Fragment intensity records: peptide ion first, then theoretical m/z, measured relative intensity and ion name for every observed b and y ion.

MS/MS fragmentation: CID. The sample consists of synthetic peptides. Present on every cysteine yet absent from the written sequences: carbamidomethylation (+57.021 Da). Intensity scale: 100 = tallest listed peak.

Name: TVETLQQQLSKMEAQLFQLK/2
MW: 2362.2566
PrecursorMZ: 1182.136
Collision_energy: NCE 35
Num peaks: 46
388.255 12 y3
431.214 2 b4
535.324 25 y4
544.298 7 b5
618.344 2 y10²⁺
628.846 5 b11²⁺
648.408 30 y5
672.356 8 b6
694.366 5 b12²⁺
718.403 4 y12²⁺
758.887 15 b13²⁺
776.466 18 y6
782.432 17 y13²⁺
794.406 13 b14²⁺
800.415 15 b7
846.461 9 y14²⁺
847.504 60 y7
858.435 9 b15²⁺
910.490 25 y15²⁺
914.977 22 b16²⁺
928.473 17 b8
967.032 12 y16²⁺
976.546 37 y8
988.512 12 b17²⁺
1017.556 59 y17²⁺
1041.557 29 b9
1052.541 13 b18²⁺
1082.078 46 y18²⁺
1107.587 90 y9
1109.083 57 b19²⁺
1128.589 19 b10
1131.612 16 y19²⁺
1235.682 46 y10
1256.684 9 b11
1322.714 100 y11
1387.725 29 b12
1435.798 56 y12
1516.768 45 b13
1563.856 36 y13
1587.805 23 b14
1691.915 29 y14
1715.863 26 b15
1819.974 18 y15
1828.947 18 b16
1933.057 3 y16
1976.016 11 b17

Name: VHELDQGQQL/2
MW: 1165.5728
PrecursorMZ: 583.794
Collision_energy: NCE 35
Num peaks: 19
237.135 4 b2
260.160 13 y2
297.648 2 b5²⁺
366.177 4 b3
388.219 2 y3
390.188 2 b7²⁺
445.241 13 y4
454.217 16 b8²⁺
479.261 10 b4
518.246 100 b9²⁺
573.299 11 y5
594.288 15 b5
688.326 8 y6
722.347 22 b6
779.368 6 b7
801.410 1 y7
907.427 36 b8
930.453 2 y8
1035.485 4 b9

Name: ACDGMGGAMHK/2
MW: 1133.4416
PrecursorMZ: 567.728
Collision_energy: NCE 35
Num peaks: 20
232.075 16 b2
284.172 8 y2
347.102 19 b3
394.681 6 y8²⁺
404.123 4 b4
415.212 9 y3
452.194 12 y9²⁺
486.249 7 y4
532.210 43 y10²⁺
535.164 15 b5
543.271 18 y5
592.185 3 b6
600.292 72 y6
649.207 3 b7
720.244 5 b8
731.333 15 y7
788.354 67 y8
851.284 6 b9
903.381 100 y9
988.343 26 b10

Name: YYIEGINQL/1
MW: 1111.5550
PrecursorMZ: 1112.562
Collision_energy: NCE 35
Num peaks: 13
327.134 2 b2
374.203 8 y3
440.218 4 b3
487.287 2 y4
544.309 17 y5
569.261 8 b4
626.282 20 b5
673.352 33 y6
739.366 68 b6
786.436 34 y7
853.409 30 b7
949.499 2 y8
981.468 100 b8

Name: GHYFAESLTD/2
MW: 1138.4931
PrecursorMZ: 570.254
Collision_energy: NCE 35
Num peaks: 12
235.092 19 y2
348.177 2 y3
435.209 8 y4
453.211 10 b8²⁺
503.735 100 b9²⁺
505.219 5 b4
541.743 5 y9²⁺
635.288 2 y6
705.299 17 b6
792.331 5 b7
905.415 33 b8
1006.463 3 b9

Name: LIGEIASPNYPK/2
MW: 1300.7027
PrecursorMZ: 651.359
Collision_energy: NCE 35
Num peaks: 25
227.175 13 b2
244.166 20 y2
284.197 3 b3
353.182 2 y6²⁺
407.229 4 y3
413.239 30 b4
445.243 3 y8²⁺
509.764 4 y9²⁺
521.272 7 y4
526.324 24 b5
538.275 15 y10²⁺
594.817 12 y11²⁺
597.361 37 b6
618.325 44 y5
684.393 12 b7
705.357 80 y6
776.394 100 y7
781.445 6 b8
889.478 52 y8
895.488 9 b9
1018.520 4 y9
1058.552 39 b10
1075.542 71 y10
1155.604 3 b11
1188.626 1 y11

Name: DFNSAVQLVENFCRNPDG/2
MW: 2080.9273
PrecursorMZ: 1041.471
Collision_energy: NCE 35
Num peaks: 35
377.146 2 b3
402.162 19 y4
464.178 4 b4
535.215 9 b5
558.263 39 y5
634.283 18 b6
718.294 50 y6
724.833 2 y12²⁺
762.342 9 b7
774.367 3 y13²⁺
809.886 2 y14²⁺
840.894 14 b14²⁺
853.402 9 y15²⁺
865.362 41 y7
875.426 44 b8
897.915 100 b15²⁺
910.423 14 y16²⁺
946.441 29 b16²⁺
974.494 57 b9
979.405 56 y8
983.957 25 y17²⁺
1003.955 74 b17²⁺
1103.537 26 b10
1108.448 95 y9
1207.516 46 y10
1217.580 12 b11
1320.600 27 y11
1364.648 29 b12
1448.659 36 y12
1524.679 17 b13
1547.727 13 y13
1618.764 4 y14
1680.780 39 b14
1705.796 3 y15
1794.823 76 b15

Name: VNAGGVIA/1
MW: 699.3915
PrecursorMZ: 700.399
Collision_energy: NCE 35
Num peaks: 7
285.156 7 b3
399.199 15 b5
416.250 3 y5
487.287 13 y6
498.267 79 b6
601.330 3 y7
611.351 100 b7

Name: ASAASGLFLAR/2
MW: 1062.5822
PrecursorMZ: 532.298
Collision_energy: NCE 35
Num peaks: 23
159.076 3 b2
175.119 8 y1
230.114 13 b3
246.156 30 y2
301.151 26 b4
338.711 2 y6²⁺
359.240 31 y3
382.227 3 y7²⁺
388.183 24 b5
417.745 3 y8²⁺
445.204 13 b6
453.264 26 y9²⁺
496.780 8 y10²⁺
506.309 71 y4
558.288 26 b7
619.393 25 y5
676.414 88 y6
705.357 16 b8
763.446 100 y7
818.441 24 b9
834.483 35 y8
889.478 11 b10
905.520 20 y9

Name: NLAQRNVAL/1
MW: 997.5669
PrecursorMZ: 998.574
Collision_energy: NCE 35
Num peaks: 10
299.171 5 b3
427.230 8 b4
572.352 14 y5
583.331 77 b5
697.374 39 b6
700.410 13 y6
771.447 17 y7
796.442 30 b7
867.480 100 b8
884.531 21 y8

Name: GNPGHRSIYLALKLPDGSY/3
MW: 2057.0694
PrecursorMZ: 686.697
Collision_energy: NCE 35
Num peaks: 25
410.215 9 b8²⁺
463.205 14 b5
491.746 23 b9²⁺
538.214 32 y5
538.803 14 y10²⁺
548.288 73 b10²⁺
583.807 100 b11²⁺
620.335 14 y11²⁺
640.349 32 b12²⁺
651.298 23 y6
704.396 18 b13²⁺
760.938 50 b14²⁺
779.393 32 y7
809.465 9 b15²⁺
819.422 9 b8
866.978 27 b16²⁺
892.477 41 y8
895.489 41 b17²⁺
939.005 68 b18²⁺
944.010 55 y17²⁺
963.515 32 y9
982.485 5 b9
1076.599 14 y10
1095.569 9 b10
1239.662 5 y11